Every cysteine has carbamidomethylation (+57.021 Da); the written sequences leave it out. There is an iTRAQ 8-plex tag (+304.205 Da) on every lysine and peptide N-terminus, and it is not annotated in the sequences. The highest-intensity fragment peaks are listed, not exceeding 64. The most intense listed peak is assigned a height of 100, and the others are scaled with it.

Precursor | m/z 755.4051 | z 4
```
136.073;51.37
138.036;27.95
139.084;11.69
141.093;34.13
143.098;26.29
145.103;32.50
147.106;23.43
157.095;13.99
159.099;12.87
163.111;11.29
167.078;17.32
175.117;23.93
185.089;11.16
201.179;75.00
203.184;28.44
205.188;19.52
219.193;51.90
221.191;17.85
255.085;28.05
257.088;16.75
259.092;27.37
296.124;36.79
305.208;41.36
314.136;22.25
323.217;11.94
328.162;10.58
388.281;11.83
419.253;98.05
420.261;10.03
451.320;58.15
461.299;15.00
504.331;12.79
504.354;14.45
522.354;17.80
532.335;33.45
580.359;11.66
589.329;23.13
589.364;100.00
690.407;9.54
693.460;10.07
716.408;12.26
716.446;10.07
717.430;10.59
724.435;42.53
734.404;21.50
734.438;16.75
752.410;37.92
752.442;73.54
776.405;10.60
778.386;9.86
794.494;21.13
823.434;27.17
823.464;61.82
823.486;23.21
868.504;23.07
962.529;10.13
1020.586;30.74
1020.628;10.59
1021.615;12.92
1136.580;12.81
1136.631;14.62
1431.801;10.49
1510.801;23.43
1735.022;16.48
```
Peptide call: NIGYAPSEFPDAKPETLEK
Probability correct: 0.99
Elemental formula: C116[13C]21H216N31[15N]3O41; Backbone bonds with an ion: 11 of 18; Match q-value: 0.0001; Species: Arachis hypogaea; Neutral mass: 3017.591 Da; Residues the ladder does not order: P6-E8, P10-K13, P14-E15, T16-L17
Marked peaks: b3 589.364, b1 419.253, b5 823.464, y1 451.320, immonium Y 136.073, b4 752.410, internal-PSE-H2O 296.124, b2 532.335, y6 1020.586, y10++ 868.504, internal-PSE 314.136, b4-H2O 734.404, y4 794.494, a2 504.354, b8 1136.580, y2 580.359

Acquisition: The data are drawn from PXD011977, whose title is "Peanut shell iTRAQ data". Material from Arachis hypogaea was analysed. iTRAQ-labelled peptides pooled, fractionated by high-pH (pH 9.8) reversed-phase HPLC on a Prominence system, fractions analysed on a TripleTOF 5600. Digestion protease: trypsin. The instrument used was TripleTOF 5600.